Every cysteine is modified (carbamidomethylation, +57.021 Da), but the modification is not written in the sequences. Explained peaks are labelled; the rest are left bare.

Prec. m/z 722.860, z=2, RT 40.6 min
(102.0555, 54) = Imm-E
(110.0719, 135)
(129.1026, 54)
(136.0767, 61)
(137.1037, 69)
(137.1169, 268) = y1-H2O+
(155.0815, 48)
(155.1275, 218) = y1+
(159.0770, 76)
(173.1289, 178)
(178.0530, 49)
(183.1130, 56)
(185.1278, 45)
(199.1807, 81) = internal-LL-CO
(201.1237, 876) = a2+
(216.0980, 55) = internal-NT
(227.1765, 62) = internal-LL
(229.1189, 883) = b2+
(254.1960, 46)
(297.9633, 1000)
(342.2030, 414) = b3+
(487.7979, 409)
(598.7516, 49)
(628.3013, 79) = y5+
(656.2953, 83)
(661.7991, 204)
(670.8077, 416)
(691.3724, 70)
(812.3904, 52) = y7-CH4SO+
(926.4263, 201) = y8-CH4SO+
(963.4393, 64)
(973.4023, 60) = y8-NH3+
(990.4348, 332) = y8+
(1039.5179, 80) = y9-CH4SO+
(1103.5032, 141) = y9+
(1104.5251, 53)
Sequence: DLLLNTM(+15.99)SQEEK(+8.01) - very likely, 85%
Modified residues: oxidation on M7 and a heavy SILAC label on K12
Elemental formula: C53[13C]6H101N13[15N]2O24S
Calculated mass: 1443.7007 Da
Intensity explained: 55%
From protein: DNA-dependent protein kinase catalytic subunit (PRKDC, P78527)
Residues: 3814-3825
Residues whose order the peaks leave open: D1-L2, N5-M7, S8-E11

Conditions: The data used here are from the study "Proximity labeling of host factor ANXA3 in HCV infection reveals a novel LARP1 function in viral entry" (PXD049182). Conditions of this sample: organism: Homo sapiens; hepatitis C virus; strain: Huh7.5; material: cell lysate streptavidin pull-down; extract: biotinylated proteins, streptavidin enrichment, in-gel trypsin digest. Protease: trypsin. Fragmentation was carried out by HCD, with Q Exactive as the instrument.